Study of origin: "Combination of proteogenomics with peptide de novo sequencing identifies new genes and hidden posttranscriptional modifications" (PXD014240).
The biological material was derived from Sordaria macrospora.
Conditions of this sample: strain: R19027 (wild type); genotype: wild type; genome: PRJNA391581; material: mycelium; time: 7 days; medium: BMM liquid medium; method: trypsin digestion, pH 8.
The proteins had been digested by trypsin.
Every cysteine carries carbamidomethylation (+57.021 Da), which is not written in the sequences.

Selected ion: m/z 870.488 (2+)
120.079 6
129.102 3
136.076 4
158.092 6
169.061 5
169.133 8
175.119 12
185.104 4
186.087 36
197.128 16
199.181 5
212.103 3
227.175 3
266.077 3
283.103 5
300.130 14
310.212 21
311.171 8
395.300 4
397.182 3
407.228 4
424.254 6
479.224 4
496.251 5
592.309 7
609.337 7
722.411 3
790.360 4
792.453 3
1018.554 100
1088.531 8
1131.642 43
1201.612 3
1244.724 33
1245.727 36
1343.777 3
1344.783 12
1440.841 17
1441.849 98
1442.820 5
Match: NANPVIIPELLYLDR (almost certain)
Modified residues: none
Chemical formula: C80H130N20O23
Matched intensity: 73%
Bond coverage: 8 of 14
Measured neutral mass: 1738.961 Da
Residues whose order the peaks leave open: N1-A2, P8-E9, L10-D14
Explained peaks: imm(Y) = 136.08 | a2 = 158.09 | b2-NH3 = 169.06 | int. PV-CO = 169.13 | y1 = 175.12 | b2 = 186.09 | int. PV = 197.13 | int. II-CO = 199.18 | int. NP = 212.10 | int. II = 227.18 | b3-NH3 = 283.10 | b3 = 300.13 | int. PVI = 310.21 | int. NPV = 311.17 | b4 = 397.18 | int. NPVI = 424.25 | b5-NH3 = 479.22 | b5 = 496.25 | b6-NH3 = 592.31 | b6 = 609.34 | b7 = 722.41 | y6 = 792.45 | y8 = 1018.55 | y9 = 1131.64 | y10 = 1244.72 | y10 iso1 = 1245.73 | y11 = 1343.78 | y12 = 1440.84